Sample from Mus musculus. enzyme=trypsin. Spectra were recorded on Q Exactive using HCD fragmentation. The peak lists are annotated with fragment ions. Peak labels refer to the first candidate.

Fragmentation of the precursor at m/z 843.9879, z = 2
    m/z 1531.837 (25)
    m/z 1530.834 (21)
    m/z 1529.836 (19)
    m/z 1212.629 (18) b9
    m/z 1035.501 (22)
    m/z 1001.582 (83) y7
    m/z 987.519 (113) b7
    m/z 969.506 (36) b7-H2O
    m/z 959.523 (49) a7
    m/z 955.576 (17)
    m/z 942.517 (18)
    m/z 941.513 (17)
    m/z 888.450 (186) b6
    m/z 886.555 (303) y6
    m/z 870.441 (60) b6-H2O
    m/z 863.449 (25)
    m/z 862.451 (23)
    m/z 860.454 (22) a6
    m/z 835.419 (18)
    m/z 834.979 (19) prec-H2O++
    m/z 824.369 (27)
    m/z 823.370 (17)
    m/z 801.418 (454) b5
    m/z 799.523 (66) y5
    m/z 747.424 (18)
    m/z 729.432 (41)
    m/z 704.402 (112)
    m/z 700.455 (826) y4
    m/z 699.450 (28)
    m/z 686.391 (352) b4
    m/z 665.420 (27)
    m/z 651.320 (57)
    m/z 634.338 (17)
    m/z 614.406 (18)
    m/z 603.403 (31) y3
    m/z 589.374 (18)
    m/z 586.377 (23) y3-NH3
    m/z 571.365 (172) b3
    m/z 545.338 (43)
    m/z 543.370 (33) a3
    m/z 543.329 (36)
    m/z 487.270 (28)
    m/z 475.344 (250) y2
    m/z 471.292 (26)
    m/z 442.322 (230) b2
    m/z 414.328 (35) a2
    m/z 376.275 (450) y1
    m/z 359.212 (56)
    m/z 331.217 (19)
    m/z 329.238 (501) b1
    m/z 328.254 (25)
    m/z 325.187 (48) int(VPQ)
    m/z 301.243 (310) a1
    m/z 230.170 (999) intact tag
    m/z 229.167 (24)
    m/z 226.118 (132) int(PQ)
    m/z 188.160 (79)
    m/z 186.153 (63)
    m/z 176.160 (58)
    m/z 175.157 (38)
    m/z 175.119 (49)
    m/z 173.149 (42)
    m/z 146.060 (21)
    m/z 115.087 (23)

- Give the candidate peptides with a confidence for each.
  1. [+229.1629]-VLEDN[+0.9840]SVPQVK[+229.1629] 0.99

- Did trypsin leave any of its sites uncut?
  Missed cleavages: none.

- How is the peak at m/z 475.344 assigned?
  m/z 475.344 corresponds to y2, i.e. the last 2 residues (VK), charge 1+.

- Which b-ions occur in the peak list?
  b1, b2, b3, b4, b5, b6, b7 and b9.